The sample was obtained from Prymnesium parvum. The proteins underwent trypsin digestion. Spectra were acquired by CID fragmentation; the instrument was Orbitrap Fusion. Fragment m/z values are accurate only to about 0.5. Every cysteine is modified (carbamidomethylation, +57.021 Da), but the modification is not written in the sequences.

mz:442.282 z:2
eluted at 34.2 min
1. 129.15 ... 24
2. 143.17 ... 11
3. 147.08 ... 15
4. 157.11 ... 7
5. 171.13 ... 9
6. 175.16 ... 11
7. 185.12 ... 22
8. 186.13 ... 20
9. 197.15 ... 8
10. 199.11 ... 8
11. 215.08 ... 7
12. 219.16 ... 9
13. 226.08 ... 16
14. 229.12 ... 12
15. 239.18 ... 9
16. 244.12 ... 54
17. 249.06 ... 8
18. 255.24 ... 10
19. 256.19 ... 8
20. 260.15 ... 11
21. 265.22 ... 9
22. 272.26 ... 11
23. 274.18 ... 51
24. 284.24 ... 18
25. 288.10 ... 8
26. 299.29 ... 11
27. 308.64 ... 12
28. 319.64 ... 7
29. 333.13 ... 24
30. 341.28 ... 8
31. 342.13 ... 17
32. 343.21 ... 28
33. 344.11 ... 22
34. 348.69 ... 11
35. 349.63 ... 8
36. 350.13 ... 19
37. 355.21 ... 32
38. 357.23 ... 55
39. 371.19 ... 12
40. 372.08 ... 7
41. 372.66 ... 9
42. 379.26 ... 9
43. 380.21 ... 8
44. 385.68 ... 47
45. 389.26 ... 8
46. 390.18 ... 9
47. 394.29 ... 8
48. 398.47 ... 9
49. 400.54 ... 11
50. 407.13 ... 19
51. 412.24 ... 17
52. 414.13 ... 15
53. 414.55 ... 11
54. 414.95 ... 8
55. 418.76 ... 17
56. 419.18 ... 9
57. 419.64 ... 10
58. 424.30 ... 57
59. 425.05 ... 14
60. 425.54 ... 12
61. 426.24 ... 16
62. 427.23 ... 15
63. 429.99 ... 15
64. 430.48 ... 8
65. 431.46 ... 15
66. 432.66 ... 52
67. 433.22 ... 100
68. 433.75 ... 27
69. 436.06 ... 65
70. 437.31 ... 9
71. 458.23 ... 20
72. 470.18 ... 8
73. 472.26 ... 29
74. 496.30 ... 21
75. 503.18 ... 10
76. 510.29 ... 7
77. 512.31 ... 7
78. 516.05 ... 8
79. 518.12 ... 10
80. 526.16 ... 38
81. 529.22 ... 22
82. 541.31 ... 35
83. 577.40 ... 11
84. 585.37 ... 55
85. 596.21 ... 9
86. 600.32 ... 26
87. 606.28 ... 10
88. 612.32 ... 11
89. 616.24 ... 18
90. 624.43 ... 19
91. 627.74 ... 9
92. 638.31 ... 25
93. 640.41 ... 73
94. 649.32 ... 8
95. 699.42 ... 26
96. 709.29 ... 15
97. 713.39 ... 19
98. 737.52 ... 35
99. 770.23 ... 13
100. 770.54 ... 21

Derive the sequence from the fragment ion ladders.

The neutral mass calculated from the precursor m/z 442.282 and charge 2+ is 882.549 Da.

Take water plus a proton (19.018) as the start and read the y series from the C-terminus:
y1 147.08: +128.06 = K/Q
y2 244.12: +97.04 = P
y3 343.21: +99.09 = V
y4 472.26: +129.05 = E
y5 585.37: +113.11 = L/I
y6 713.39: +128.02 = K/Q
y7 770.54: +57.15 = G
Going from the last y ion to the whole peptide (MH+): 113.02 = L/I

b series read N-terminus first; origin at a proton (1.007):
b2 171.13: +170.12 = maybe A + V, or G + L/I; order not shown
b3 299.29: +128.16 = K/Q
b4 412.24: +112.95 = L/I
b5 541.31: +129.07 = E
b6 640.41: +99.10 = V
b7 737.52: +97.11 = P
Going from the last b ion to the whole peptide (MH+ minus water): 128.03 = K/Q

For the matched peptide, IGKIEVPK, the calculated mass is 882.554 Da. Telling L from I or K from Q takes more than these masses.

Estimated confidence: 99%
Interpreted peaks:
143.17	a2
147.08	y1
171.13	b2
244.12	y2
299.29	b3
343.21	y3
357.23	y6²⁺
385.68	y7²⁺
394.29	b4-H2O
412.24	b4
433.22	p-H2O²⁺
472.26	y4
541.31	b5
585.37	y5
640.41	b6
713.39	y6
737.52	b7
770.54	y7